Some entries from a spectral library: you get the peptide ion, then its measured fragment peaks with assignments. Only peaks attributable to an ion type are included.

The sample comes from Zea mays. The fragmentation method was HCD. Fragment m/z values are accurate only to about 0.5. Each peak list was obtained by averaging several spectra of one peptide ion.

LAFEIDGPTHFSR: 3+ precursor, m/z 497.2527
mz:458.9 ab:49 "y8 2+"
mz:515.3 ab:51 "y9 2+"
mz:647.2 ab:32 "y5"
mz:653.4 ab:17 "y11 2+"
mz:744.3 ab:31 "y6"
mz:801.3 ab:100 "y7"
mz:916.4 ab:77 "y8"
mz:1029.5 ab:31 "y9"
mz:1030.5 ab:20 "y9 iso1"
Estimated confidence: secure

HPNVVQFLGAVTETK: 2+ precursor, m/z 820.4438
mz:147.2 ab:12 "y1"
mz:230.2 ab:12 "y2-H2O"
mz:231.2 ab:15 "y2-NH3"
mz:235.2 ab:52 "b2"
mz:248.2 ab:23 "y2"
mz:331.2 ab:28 "b3-H2O"
mz:359.3 ab:8 "y3-H2O"
mz:377.3 ab:5 "y3"
mz:430.2 ab:7 "b4-H2O"
mz:448.4 ab:5 "b4"
mz:478.3 ab:16 "y4"
mz:479.3 ab:6 "y4 iso1"
mz:577.5 ab:8 "y5"
mz:657.4 ab:9 "b6-H2O"
mz:675.5 ab:6 "b6"
mz:705.5 ab:16 "y7"
mz:752.0 ab:14 "y14 2+"
mz:811.7 ab:100 "parent-H2O 2+"
mz:822.6 ab:7 "b7"
mz:935.6 ab:7 "b8"
mz:965.6 ab:8 "y9"
mz:966.7 ab:6 "y9 iso1"
mz:974.6 ab:6 "b9-H2O"
mz:1045.7 ab:11 "b10-H2O"
mz:1063.6 ab:10 "b10"
mz:1064.5 ab:6 "b10 iso1"
mz:1076.6 ab:8 "y10-NH3"
mz:1093.7 ab:9 "y10"
mz:1094.6 ab:5 "y10 iso1"
mz:1144.7 ab:7 "b11-H2O"
mz:1162.8 ab:5 "b11"
mz:1192.7 ab:11 "y11"
mz:1193.8 ab:7 "y11 iso1"
mz:1291.8 ab:9 "y12"
mz:1292.9 ab:6 "y12 iso1"
mz:1374.7 ab:8 "b13-H2O"
mz:1388.9 ab:9 "y13-NH3"
mz:1389.9 ab:5 "y13-NH3 iso1"
mz:1405.8 ab:13 "y13"
mz:1406.9 ab:8 "y13 iso1"
mz:1502.9 ab:5 "y14"
Estimated confidence: secure